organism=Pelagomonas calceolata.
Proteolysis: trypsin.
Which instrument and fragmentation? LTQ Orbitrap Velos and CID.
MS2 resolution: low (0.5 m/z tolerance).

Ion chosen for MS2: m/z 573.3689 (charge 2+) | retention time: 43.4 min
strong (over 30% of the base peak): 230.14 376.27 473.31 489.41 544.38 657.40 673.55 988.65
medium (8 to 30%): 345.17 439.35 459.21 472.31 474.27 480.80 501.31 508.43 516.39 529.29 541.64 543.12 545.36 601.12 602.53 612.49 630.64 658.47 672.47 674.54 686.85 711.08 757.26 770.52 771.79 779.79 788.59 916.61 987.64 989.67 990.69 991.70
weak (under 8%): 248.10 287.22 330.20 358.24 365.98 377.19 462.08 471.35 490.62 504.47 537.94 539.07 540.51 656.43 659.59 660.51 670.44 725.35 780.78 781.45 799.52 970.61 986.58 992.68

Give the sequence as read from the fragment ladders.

Given a precursor m/z of 573.3689 and a charge of 2+, the neutral mass equals 1144.723 Da.

y series from the C-terminal end, starting value H2O + H+ (19.018):
y1 376.27: +357.25 = K(+229.16)
y2 489.41: +113.14 = L/I
y3 602.53: +113.12 = L/I
y4 673.55: +71.02 = A
y5 788.59: +115.04 = D
Between the last y ion and the whole peptide (MH+): 357.14 = a mass that would fit Q, or A + G, after taking off the terminal +229.16

b-ion ladder, read starting at the N-terminus, from a single proton (1.007):
b1 287.22: +286.21 = G with the terminal +229.16
b2 358.24: +71.02 = A
b3 473.31: +115.07 = D
b4 544.38: +71.07 = A
b5 657.40: +113.02 = L/I
b6 770.52: +113.12 = L/I
Remaining mass between the last b ion and MH+ - H2O: 357.20 = K(+229.16)

Match = [+229.1629]-GADALIK[+229.1629], mass (calc.) = 1144.722 Da. Caveat: nothing in these steps tells L from I.

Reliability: almost certain
Fragment matches: [(473.31, "b3"), (673.55, "y4"), (376.27, "y1"), (544.38, "b4"), (657.40, "b5"), (489.41, "y2"), (674.54, "y4 M+1"), (474.27, "b3 M+1"), (770.52, "b6"), (545.36, "b4 M+1"), (602.53, "y3"), (788.59, "y5"), (516.39, "a4"), (358.24, "b2"), (330.20, "a2"), (287.22, "b1"), (377.19, "y1 M+1"), (471.35, "y2-H2O"), (656.43, "y4-NH3")]